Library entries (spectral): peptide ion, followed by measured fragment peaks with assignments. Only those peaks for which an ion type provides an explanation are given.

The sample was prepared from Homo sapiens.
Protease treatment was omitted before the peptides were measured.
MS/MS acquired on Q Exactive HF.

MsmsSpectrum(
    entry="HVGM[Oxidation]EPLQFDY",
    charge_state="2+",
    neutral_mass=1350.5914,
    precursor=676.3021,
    peaks={101.071: (23, "Q immonium"), 110.072: (31, "H immonium"), 120.081: (100, "F immonium"), 136.076: (60, "Y immonium"), 182.082: (46, "y1"), 237.134: (16, "b2"), 297.108: (29, "y2"), 570.235: (58, "b5"), 780.372: (37, "b7"), 908.432: (33, "b8")}
)
How sure: 99%

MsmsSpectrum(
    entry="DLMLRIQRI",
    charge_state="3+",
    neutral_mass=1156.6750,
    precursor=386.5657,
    peaks={86.097: (49, "L/I immonium"), 88.040: (7, "a1"), 104.054: (13, "M immonium"), 201.124: (100, "a2"), 229.120: (8, "b2"), 343.228: (4, "y5^2"), 399.770: (4, "y6^2"), 416.260: (2, "y3"), 529.347: (7, "y4"), 668.421: (6, "y5-17"), 929.574: (44, "y7")}
)
How sure: 99%

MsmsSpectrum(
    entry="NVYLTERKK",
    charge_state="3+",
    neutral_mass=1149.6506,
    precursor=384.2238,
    peaks={84.081: (51, "K-17 immonium"), 86.097: (45, "L/I immonium"), 87.056: (26, "a1"), 102.056: (9, "E immonium"), 129.103: (40, "y1-18"), 130.087: (9, "y1-17"), 136.076: (100, "Y immonium"), 147.113: (16, "y1"), 186.124: (92, "a2"), 197.093: (6, "b2-17"), 214.119: (11, "b2"), 249.160: (47, "int(YL-28)"), 277.156: (11, "int(YL)"), 387.743: (14, "y6^2"), 431.308: (11, "y3"), 560.355: (10, "y4"), 661.398: (84, "y5"), 774.482: (14, "y6")}
)
How sure: 99%

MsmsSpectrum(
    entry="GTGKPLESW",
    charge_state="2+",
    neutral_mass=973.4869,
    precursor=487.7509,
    peaks={70.066: (53, "P immonium"), 74.061: (8, "T immonium"), 84.045: (7, "E-18 immonium"), 84.081: (30, "K-17 immonium"), 86.097: (100, "L/I immonium"), 131.082: (17, "a2"), 159.077: (11, "b2"), 159.092: (25, "W immonium"), 205.098: (40, "y1"), 292.130: (31, "y2"), 340.186: (14, "int(PLE)"), 427.221: (6, "int(PLES)"), 631.312: (5, "y5"), 683.377: (7, "b7"), 770.408: (5, "b8"), 816.431: (6, "y7")}
)
How sure: 98%

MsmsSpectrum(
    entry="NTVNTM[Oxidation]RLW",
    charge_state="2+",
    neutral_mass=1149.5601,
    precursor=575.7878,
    peaks={86.097: (87, "L/I immonium"), 87.056: (9, "a1"), 159.092: (10, "W immonium"), 198.088: (24, "b2-18"), 205.097: (17, "y1"), 216.098: (54, "b2"), 297.155: (13, "b3-18"), 474.284: (6, "y3"), 557.320: (8, "y4-64"), 658.370: (9, "y5-64"), 722.367: (17, "y5"), 772.410: (100, "y6-64"), 819.379: (8, "y6-17"), 836.408: (69, "y6"), 871.473: (37, "y7-64"), 935.475: (40, "y7")}
)
How sure: 99%